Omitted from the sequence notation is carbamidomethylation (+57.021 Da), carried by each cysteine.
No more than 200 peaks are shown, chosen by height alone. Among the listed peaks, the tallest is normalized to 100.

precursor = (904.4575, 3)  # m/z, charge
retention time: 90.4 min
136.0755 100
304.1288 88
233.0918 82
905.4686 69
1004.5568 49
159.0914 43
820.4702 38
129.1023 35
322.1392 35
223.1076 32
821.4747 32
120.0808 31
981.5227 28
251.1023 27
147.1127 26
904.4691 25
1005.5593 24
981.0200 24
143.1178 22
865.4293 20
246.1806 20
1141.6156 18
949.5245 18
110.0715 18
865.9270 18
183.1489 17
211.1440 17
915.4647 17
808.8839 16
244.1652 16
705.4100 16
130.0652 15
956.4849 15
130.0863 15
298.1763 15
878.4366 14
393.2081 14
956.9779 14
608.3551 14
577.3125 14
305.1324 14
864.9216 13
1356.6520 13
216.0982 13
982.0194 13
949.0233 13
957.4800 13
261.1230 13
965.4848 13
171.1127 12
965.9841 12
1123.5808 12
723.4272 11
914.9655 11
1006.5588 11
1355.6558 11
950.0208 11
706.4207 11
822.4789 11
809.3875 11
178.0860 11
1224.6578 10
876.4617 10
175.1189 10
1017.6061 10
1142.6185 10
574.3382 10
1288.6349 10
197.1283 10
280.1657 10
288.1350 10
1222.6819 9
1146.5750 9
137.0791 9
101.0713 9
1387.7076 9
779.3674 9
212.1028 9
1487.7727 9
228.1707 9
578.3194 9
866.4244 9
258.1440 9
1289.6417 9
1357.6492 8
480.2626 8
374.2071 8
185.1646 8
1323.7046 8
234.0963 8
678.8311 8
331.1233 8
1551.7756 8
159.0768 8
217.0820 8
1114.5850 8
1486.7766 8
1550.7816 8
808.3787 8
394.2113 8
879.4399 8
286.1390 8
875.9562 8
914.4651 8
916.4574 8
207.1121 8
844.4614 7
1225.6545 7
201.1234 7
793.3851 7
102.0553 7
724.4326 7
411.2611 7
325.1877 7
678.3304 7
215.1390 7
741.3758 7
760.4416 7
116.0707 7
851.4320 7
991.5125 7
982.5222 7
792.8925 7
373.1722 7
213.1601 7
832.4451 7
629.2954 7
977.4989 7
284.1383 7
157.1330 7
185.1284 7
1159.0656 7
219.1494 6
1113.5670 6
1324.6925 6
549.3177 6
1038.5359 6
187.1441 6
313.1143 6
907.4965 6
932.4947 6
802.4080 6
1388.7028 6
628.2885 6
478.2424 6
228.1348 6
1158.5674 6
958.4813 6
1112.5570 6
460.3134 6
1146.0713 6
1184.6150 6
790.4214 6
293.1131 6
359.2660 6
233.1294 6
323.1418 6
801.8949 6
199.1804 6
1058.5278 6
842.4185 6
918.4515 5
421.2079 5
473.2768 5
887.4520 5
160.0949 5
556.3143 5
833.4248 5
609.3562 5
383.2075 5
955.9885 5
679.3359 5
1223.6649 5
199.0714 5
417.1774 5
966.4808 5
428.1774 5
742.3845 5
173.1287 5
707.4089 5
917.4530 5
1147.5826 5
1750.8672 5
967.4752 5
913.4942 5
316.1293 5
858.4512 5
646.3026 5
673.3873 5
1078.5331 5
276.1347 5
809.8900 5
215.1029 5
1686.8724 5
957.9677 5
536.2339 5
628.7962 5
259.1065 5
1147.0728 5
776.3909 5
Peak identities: {"147.11": "y1 +K", "246.18": "y2 +V", "359.27": "y3 +I", "460.31": "y4 +T", "760.44": "y6 +WN", "907.50": "y7 +F", "1004.56": "y8 +P", "1141.62": "y9 +H", "1387.71": "y11 +VM[Oxidation]", "1550.78": "y12 +Y", "875.96": "y14++ +SL", "932.49": "y15++ +L", "981.02": "y16++ +P", "1146.07": "y19++ +DTN", "251.10": "b2 +YS", "322.14": "b3 +A", "421.21": "b4 +V", "536.23": "b5 +D", "129.10": "y1-H2O", "130.09": "y1-NH3", "228.17": "y2-H2O", "1224.66": "y10-CH4SO", "1486.78": "y12-CH4SO", "949.02": "y16-CH4SO++", "233.09": "b2-H2O", "304.13": "b3-H2O", "223.11": "a2", "143.12": "internal AV-CO", "159.08": "internal SA", "171.11": "internal AV", "173.13": "internal LS-CO", "183.15": "internal PL-CO", "185.16": "internal IV-CO", "187.14": "internal TI-CO", "197.13": "internal TI-H2O", "199.07": "internal DT-H2O", "201.12": "internal LS", "211.14": "internal PL", "212.10": "internal NP", "213.16": "internal IV", "215.10": "internal VD", "215.14": "internal TI", "216.10": "internal TN", "217.08": "internal DT", "258.14": "internal SAV", "280.17": "internal PLS-H2O", "286.14": "internal AVD", "298.18": "internal PLS", "313.11": "internal DTN-H2O", "325.19": "internal NPL", "331.12": "internal DTN", "373.17": "internal SAVD", "411.26": "internal PLSL", "428.18": "internal DTNP", "646.30": "internal PFWNT", "673.39": "internal PLSLYV", "110.07": "immonium H", "120.08": "immonium F", "136.08": "immonium Y", "159.09": "immonium W", "137.08": "immonium Y isotope", "160.09": "immonium W isotope", "234.10": "b2-H2O isotope", "305.13": "b3-H2O isotope", "323.14": "b3 isotope", "876.46": "y14++ isotope", "949.52": "y16-CH4SO++ isotope", "950.02": "y16-CH4SO++ 2nd isotope", "981.52": "y16++ isotope", "982.02": "y16++ 2nd isotope", "982.52": "y16++ 3rd isotope", "1005.56": "y8 isotope", "1006.56": "y8 2nd isotope", "1142.62": "y9 isotope", "1146.58": "y19++ isotope", "1147.07": "y19++ 2nd isotope", "1147.58": "y19++ 3rd isotope", "1225.65": "y10-CH4SO isotope", "1388.70": "y11 isotope", "1487.77": "y12-CH4SO isotope", "1551.78": "y12 isotope"}
Interpretation: YSAVDTNPLSLYVM[Oxidation]HPFWNTIVK, 99%
Modifications: oxidation on M14 | Theoretical neutral mass: 2710.3465 Da | Mass error: +1.5 ppm | Explained intensity: 53% | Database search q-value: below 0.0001 | From protein: Ethanolaminephosphotransferase 1 (SELENOI, Q9C0D9) | Location: 20-42 | Protein's organism: Homo sapiens | Precursor neutral mass: 2710.351 Da | Residues the ladder does not order: Y1-S2, T6-N7, S10-L11, V13-M14, W18-N19

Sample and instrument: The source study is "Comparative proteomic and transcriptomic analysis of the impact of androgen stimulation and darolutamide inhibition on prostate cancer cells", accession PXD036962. Taxonomy: Homo sapiens. Experimental condition: strain: VCaP; material: prostate cancer cell line. The proteins underwent trypsin digestion. The instrument in this experiment was Q Exactive Plus; ions were fragmented by HCD.